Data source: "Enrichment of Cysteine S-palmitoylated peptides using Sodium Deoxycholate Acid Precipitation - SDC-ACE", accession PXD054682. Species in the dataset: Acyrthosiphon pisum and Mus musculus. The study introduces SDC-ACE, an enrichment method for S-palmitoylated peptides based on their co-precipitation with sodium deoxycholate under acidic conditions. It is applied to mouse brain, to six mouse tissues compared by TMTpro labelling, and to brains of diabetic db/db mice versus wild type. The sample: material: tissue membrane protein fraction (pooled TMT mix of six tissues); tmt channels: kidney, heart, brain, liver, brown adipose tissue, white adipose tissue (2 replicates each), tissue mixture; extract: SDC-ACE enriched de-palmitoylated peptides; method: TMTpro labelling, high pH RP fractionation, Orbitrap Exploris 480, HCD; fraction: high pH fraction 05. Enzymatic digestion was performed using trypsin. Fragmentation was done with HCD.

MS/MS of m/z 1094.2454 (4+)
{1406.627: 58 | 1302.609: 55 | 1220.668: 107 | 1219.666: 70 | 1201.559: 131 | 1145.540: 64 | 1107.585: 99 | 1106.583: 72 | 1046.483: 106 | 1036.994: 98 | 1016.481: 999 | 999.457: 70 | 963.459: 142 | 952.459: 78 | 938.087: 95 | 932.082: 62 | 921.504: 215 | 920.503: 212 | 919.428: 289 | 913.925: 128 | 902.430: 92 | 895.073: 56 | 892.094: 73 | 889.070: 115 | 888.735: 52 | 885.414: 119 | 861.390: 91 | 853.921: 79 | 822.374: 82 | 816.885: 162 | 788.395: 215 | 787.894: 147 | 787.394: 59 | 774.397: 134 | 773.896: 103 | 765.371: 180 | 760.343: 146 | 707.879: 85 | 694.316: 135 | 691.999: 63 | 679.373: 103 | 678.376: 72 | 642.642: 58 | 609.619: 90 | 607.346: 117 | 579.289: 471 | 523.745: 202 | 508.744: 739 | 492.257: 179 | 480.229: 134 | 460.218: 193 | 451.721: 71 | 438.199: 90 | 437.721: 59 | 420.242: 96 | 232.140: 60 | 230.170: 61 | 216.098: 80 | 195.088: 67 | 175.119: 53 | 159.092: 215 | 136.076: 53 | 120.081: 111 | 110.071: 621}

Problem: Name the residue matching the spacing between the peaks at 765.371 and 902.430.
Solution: Measured gap 137.059 versus residue mass 137.059: a match to histidine (H).

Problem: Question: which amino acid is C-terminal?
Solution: Residue: arginine (R).

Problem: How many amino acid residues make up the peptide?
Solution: 38 residues long.

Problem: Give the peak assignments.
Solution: 1016.481 (y9); 508.744 (y9++); 110.071 (imm(H)); 579.289 (y5); 919.428 (y8); 523.745 (b8++); 460.218 (y8++); 765.371 (b5); 492.257 (y4); 816.885 (b14++); 760.343 (b13++); 963.459 (b17++); 694.316 (y6); 480.229 (b7++); 1201.559 (y11); 913.925 (b16++); 885.414 (b15++); 120.081 (imm(F)); 1046.483 (b8); 1036.994 (b18++); 420.242 (b1); 902.430 (b6); 609.619 (b16+++); 438.199 (int PPQD); 822.374 (y7); 216.098 (int NT); 451.721 (b6++); 999.457 (y9-NH3); 195.088 (int HG); 1145.540 (b20-NH3++); 232.140 (y2); 642.642 (b17+++); 1302.609 (y12); 175.119 (y1); 136.076 (imm(Y))

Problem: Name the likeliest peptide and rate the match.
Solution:
1. (+304.21)-DNSGSHGSPTSGMLHGVFFSC(+57.02)NTEFNTGQPPQDSPYGR - 99%

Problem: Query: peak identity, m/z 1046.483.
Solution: The signal at m/z 1046.483 is annotated b8: the first 8 residues (DNSGSHGS), charge 1+.

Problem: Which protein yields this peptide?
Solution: Phytanoyl-CoA hydroxylase-interacting protein (Phyhip, Q8K0S0, Mus musculus), residues 166 to 203.